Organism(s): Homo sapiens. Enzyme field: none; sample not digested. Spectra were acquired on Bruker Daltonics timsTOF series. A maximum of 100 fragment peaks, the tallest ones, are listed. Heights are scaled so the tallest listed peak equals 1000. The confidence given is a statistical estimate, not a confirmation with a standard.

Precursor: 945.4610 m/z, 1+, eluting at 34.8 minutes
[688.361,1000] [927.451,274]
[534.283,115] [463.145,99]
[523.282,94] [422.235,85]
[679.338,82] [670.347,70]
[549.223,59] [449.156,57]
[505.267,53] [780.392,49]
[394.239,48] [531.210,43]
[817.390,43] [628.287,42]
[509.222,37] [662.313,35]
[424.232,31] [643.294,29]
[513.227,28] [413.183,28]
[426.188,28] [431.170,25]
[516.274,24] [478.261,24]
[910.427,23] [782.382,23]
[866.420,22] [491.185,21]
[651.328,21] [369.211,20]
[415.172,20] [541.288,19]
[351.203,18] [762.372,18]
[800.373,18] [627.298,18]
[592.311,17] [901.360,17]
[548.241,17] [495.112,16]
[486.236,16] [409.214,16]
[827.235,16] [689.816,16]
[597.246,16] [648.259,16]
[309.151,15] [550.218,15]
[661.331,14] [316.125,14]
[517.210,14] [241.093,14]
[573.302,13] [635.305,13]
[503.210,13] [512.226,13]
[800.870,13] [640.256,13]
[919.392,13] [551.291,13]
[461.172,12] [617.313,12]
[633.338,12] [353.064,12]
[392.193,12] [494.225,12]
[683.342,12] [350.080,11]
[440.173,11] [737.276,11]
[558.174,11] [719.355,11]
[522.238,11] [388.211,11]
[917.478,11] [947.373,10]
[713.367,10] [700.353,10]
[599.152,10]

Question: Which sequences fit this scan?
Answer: QEPGPGLTF
Posterior probability: 99%

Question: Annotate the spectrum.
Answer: 309.151 internal-PGPG, 369.211 internal-PGLT, 422.235 internal-PGPGL, 509.222 b5, 516.274 y5-H2O, 523.282 internal-PGPGLT, 534.283 y5, 548.241 b6-H2O, 549.223 b6-NH3, 550.218 b6-NH3 isotope, 573.302 y6-H2O, 661.331 b7-H2O, 662.313 b7-NH3, 670.347 y7-H2O, 679.338 b7, 688.361 y7, 762.372 b8-H2O, 780.392 b8, 817.390 y8, 927.451 precursor-H2O

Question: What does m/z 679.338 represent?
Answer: m/z 679.338 = b7; the first 7 residues (QEPGPGL), charge 1+.

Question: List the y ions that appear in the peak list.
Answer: y5, y7 and y8.

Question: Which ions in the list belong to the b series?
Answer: b5, b7 and b8.

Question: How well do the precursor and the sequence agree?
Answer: m/z (calc) = 945.4676; error = -7.0 ppm.